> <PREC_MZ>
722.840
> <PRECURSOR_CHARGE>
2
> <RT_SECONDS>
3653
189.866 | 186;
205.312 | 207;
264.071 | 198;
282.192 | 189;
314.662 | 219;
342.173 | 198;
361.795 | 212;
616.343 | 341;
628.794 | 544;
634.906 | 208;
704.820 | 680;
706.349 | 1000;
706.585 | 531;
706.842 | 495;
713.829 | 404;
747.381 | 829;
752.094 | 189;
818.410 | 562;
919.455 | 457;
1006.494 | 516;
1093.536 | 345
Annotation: 616.343 -> y6, 628.794 -> y12 2+, 713.829 -> parent-H2O 2+, 747.381 -> y7, 818.410 -> y8, 919.455 -> y9, 1006.494 -> y10, 1093.536 -> y11
Possible sequences:
1) TSYSSTAMNGNLAK (secure, 99%)
Chemical formula: C59H97N17O23S
Intensity explained: 47%
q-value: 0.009
Precursor neutral mass: 1443.665 Da

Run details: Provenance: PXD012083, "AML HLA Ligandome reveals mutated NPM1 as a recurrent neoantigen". Sample species: Homo sapiens. Cell lysis, HLA class I capture with W6/32 or HLA-DR capture with L243 on Protein A Sepharose, acetic acid elution, MWCO filtration, C18 StageTip desalting; nanoLC-MS/MS on in-house C18 columns, Orbitrap Elite (patients) or Fusion Lumos (cell lines). Experimental condition: material: peripheral blood mononuclear cells; clinical group: acute myeloid leukemia; extract: HLA-bound peptides (immunoprecipitation). The spectra come from peptides that were not subjected to protease digestion. Fragmentation mode: CID.